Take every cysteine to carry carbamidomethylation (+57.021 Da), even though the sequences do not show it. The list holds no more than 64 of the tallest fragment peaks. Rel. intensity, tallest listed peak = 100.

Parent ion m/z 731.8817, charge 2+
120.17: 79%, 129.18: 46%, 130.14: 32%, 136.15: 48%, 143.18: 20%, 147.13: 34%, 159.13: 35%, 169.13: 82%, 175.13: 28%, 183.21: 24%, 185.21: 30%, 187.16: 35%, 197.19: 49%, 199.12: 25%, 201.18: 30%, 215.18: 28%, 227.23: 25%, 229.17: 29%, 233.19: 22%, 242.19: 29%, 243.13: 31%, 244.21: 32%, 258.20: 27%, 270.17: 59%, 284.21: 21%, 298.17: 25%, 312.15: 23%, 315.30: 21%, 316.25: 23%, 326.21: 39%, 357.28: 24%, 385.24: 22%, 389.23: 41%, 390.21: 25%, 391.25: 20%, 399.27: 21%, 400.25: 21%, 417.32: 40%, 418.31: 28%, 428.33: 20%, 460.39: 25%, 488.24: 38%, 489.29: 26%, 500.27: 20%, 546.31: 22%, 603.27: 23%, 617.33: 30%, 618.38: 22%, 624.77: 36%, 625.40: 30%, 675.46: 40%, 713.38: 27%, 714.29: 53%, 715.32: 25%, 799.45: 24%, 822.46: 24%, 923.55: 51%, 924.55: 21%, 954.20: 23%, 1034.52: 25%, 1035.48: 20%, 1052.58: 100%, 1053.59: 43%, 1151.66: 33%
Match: VDPVETFWAGLTK
Conf.: 99%
Mods: none
Molecular formula: C69H103N15O20
Mass error: -1.0 ppm
Explained intensity: 39%
Cleavages seen: 9 of 12
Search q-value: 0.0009
Precursor neutral mass: 1461.749 Da
Ion assignments:
120.17: 79% F immonium, 129.18: 46% y1-H2O, 130.14: 32% ?, 136.15: 48% ?, 143.18: 20% ?, 147.13: 34% y1, 159.13: 35% W immonium, 169.13: 82% ?, 175.13: 28% ?, 183.21: 24% ?, 185.21: 30% ?, 187.16: 35% a2, 197.19: 49% b2-H2O, 199.12: 25% ?, 201.18: 30% ?, 215.18: 28% b2, 227.23: 25% ?, 229.17: 29% ?, 233.19: 22% ?, 242.19: 29% ?, 243.13: 31% ?, 244.21: 32% ?, 258.20: 27% ?, 270.17: 59% ?, 284.21: 21% a3, 298.17: 25% ?, 312.15: 23% b3, 315.30: 21% ?, 316.25: 23% ?, 326.21: 39% ?, 357.28: 24% ?, 385.24: 22% ?, 389.23: 41% ?, 390.21: 25% ?, 391.25: 20% ?, 399.27: 21% ?, 400.25: 21% y4-H2O, 417.32: 40% ?, 418.31: 28% y4, 428.33: 20% ?, 460.39: 25% ?, 488.24: 38% ?, 489.29: 26% y5, 500.27: 20% ?, 546.31: 22% ?, 603.27: 23% ?, 617.33: 30% ?, 618.38: 22% ?, 624.77: 36% y11 2+, 625.40: 30% ?, 675.46: 40% y6, 713.38: 27% ?, 714.29: 53% ?, 715.32: 25% ?, 799.45: 24% ?, 822.46: 24% y7, 923.55: 51% y8, 924.55: 21% y8 isotope, 954.20: 23% ?, 1034.52: 25% y9-H2O, 1035.48: 20% y9-H2O isotope, 1052.58: 100% y9, 1053.59: 43% y9 isotope, 1151.66: 33% y10

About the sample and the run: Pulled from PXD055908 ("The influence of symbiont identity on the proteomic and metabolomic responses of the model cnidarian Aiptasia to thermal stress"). Organism of origin: Exaiptasia diaphana. The study asks how the identity of the dinoflagellate symbiont (native Breviolum minutum versus non-native Symbiodinium microadriaticum or Durusdinium trenchii) shapes the host proteome and metabolome response of the anemone Aiptasia to heat stress. Inoculated anemones were kept at control temperature or ramped to 32 °C, with 5 replicate jars per symbiont and temperature, and the host fraction was analysed. Conditions of this sample: material: host tissue fraction (symbionts removed). The proteins were cleaved with trypsin. The fragmentation method was HCD, and the measurements were made on Orbitrap Fusion Lumos. Fragment tolerance: 0.5 m/z.